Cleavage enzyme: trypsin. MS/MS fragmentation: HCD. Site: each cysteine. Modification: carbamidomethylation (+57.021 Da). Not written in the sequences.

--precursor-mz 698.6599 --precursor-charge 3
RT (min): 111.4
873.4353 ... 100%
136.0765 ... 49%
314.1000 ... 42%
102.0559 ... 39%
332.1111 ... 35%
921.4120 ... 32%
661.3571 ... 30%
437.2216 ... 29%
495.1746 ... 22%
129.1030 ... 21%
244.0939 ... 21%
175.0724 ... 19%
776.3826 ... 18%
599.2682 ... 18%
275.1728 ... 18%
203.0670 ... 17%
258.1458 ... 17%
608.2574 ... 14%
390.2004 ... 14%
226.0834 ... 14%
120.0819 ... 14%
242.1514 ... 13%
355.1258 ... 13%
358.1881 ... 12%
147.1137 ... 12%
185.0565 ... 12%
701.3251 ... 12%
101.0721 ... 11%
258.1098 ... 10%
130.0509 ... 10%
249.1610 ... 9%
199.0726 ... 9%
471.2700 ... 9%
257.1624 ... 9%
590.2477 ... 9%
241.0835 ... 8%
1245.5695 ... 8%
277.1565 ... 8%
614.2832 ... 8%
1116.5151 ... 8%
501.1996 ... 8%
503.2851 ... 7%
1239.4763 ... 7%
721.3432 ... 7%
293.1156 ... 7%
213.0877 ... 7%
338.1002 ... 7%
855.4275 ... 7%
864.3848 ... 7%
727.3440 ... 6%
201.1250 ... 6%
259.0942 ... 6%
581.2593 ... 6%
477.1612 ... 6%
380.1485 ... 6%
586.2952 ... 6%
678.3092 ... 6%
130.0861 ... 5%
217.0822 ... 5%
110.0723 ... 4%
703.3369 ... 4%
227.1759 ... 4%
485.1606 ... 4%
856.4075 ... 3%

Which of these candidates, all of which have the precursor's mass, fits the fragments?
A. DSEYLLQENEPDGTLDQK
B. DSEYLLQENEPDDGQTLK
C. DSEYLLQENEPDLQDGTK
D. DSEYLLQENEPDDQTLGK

A
Matches among the b and y ions: 15 for A, 12 for B, 12 for C and 12 for D.

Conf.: 99%
Annotated peaks: y(8)+ at 873.4353 | imm. Y at 136.0765 | b(3)-H2O+ at 314.1000 | imm. E at 102.0559 | b(3)+ at 332.1111 | y(6)+ at 661.3571 | y(8)++ at 437.2216 | b(4)+ at 495.1746 | y(1)-H2O+ at 129.1030 | int EN at 244.0939 | a(2)+ at 175.0724 | y(7)+ at 776.3826 | int PDGTLD at 599.2682 | y(2)+ at 275.1728 | b(2)+ at 203.0670 | y(2)-NH3+ at 258.1458 | b(5)+ at 608.2574 | y(3)+ at 390.2004 | int EN-H2O at 226.0834 | int LQ at 242.1514 | y(1)+ at 147.1137 | b(2)-H2O+ at 185.0565 | imm. Q at 101.0721 | int QE at 258.1098 | int YL-CO at 249.1610 | int SE-H2O at 199.0726 | y(2)-H2O+ at 257.1624 | b(5)-H2O+ at 590.2477 | y(11)+ at 1245.5695 | int YL at 277.1565 | y(11)-H2O++ at 614.2832 | y(10)+ at 1116.5151 | int QENE at 501.1996 | y(4)+ at 503.2851 | b(6)+ at 721.3432 | int EY at 293.1156 | int PD at 213.0877 | y(8)-H2O+ at 855.4275 | b(4)-H2O+ at 477.1612 | int SEY at 380.1485 | y(12)-H2O++ at 678.3092 | y(1)-NH3+ at 130.0861 | int SE at 217.0822 | b(6)-H2O+ at 703.3369 | int LL at 227.1759 | y(8)-NH3+ at 856.4075